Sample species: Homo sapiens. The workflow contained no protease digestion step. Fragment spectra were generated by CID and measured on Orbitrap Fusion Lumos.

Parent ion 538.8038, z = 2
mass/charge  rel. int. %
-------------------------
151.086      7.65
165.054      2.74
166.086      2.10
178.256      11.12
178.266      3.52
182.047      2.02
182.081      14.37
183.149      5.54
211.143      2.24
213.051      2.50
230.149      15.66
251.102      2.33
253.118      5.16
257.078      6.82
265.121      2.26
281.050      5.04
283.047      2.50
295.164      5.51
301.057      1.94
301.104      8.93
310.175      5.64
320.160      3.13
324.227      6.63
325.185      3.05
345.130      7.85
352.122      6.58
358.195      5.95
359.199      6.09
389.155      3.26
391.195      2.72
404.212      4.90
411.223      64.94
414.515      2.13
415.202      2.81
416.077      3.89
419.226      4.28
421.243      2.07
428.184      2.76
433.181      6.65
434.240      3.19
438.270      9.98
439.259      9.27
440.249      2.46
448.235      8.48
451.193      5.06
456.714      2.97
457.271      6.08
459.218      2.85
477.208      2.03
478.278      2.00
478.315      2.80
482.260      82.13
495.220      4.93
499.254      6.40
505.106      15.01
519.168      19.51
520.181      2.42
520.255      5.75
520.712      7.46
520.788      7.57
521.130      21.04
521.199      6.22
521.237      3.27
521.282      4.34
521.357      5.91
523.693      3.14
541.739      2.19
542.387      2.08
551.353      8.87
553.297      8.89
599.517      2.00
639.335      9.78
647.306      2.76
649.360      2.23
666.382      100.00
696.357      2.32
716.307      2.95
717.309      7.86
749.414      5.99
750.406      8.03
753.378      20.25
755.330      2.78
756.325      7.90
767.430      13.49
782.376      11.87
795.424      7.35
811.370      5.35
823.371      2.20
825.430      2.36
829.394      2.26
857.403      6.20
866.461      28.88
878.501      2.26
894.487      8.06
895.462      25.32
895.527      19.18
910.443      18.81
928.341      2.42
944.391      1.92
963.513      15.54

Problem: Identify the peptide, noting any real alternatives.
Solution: LPLNLDTKY
Match confidence: confident

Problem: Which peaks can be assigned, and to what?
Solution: 182.081 [y1+]; 183.149 [a2+]; 211.143 [b2+]; 230.149 [TK internal]; 310.175 [y2+]; 324.227 [b3+]; 325.185 [PLN internal]; 411.223 [y3+]; 421.243 [b4-NH3+]; 438.270 [b4+]; 439.259 [b8-H2O++]; 482.260 [y8++]; 551.353 [b5+]; 553.297 [PLNLD internal]; 639.335 [y5+]; 649.360 [b6-NH3+]; 666.382 [b6+]; 749.414 [b7-H2O+]; 750.406 [b7-NH3+]; 753.378 [y6+]; 767.430 [b7+]; 866.461 [y7+]; 878.501 [b8-NH3+]; 895.527 [b8+]; 963.513 [y8+]

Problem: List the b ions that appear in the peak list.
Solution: b2, b3, b4, b5, b6, b7 and b8.